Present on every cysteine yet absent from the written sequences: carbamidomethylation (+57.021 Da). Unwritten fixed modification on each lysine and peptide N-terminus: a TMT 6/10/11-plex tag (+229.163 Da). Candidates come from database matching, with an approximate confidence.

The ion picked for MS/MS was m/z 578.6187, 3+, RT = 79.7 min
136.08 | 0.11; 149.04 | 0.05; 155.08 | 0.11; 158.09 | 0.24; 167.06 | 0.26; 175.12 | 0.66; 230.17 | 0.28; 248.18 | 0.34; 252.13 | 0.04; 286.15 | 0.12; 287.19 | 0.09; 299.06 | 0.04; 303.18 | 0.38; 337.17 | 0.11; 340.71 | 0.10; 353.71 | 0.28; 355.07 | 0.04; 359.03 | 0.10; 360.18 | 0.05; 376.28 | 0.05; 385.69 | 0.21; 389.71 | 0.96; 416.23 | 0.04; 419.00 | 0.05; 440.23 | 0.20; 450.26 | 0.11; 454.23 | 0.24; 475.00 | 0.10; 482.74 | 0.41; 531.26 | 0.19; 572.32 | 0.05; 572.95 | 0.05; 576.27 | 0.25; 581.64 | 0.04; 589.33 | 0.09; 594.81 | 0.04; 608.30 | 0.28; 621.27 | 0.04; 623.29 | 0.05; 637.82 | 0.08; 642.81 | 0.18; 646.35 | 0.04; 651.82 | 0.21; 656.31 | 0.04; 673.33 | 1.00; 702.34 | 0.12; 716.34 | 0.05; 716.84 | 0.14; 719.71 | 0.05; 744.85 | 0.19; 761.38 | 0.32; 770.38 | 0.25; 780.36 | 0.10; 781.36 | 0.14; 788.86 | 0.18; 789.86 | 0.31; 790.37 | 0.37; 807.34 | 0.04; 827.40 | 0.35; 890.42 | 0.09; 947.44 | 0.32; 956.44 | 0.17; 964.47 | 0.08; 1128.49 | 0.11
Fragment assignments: 175.12 (y1); 303.18 (y3); 576.27 (y6); 673.33 (y7); 337.17 (y7++); 770.38 (y8); 385.69 (y8++); 827.40 (y9); 956.44 (y10); 1128.49 (y12); 287.19 (b1); 450.26 (b2); 389.71 (b5++); 454.23 (b6++); 964.47 (b7); 482.74 (b7++); 531.26 (b8++); 608.30 (b10++); 651.82 (b11++); 716.34 (b12++); 744.85 (b13++); 780.36 (b14++); 158.09 (y1-NH3); 286.15 (y3-NH3); 589.33 (b3-NH3); 646.35 (b4-NH3); 761.38 (b5-NH3); 890.42 (b6-NH3); 947.44 (b7-NH3); 572.95 (precursor-NH3+++); 155.08 (internal-GP); 252.13 (internal-GPP); 136.08 (imm(Y)); 230.17 (whole tag)
Putative peptide: GYRGDEGPPGSEGAR
Match probability: 0.99
PTMs: only the fixed ones
Molecular formula: C69[13C]4H113N22[15N]O26
Calculated mass: 1732.8332 Da
Precursor error: +0.6 ppm
Share of listed intensity explained: 70%
Organism: Homo sapiens
Residues the ladder does not order: G4-D5

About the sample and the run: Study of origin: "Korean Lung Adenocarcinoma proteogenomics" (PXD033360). The specimen is from Homo sapiens. Proteogenomic study of lung adenocarcinoma in never-smokers lacking EGFR and ALK alterations, integrating genome, transcriptome and TMT-based proteome and phosphoproteome of tumors and adjacent normal tissue. Tumors were classified into proliferation, immune, angiogenesis and metabolism subgroups with distinct outcomes. Each run is one high-pH fraction of a TMT 10-plex set mixing several patients' samples. Sample details: material: lung tissue; clinical group: never-smoker lung adenocarcinoma without EGFR or ALK alteration; extract: tryptic peptides, high-pH reversed-phase fraction, global proteome; fraction: 12. enzyme=trypsin. Tandem mass spectra were obtained on Q Exactive by means of HCD fragmentation.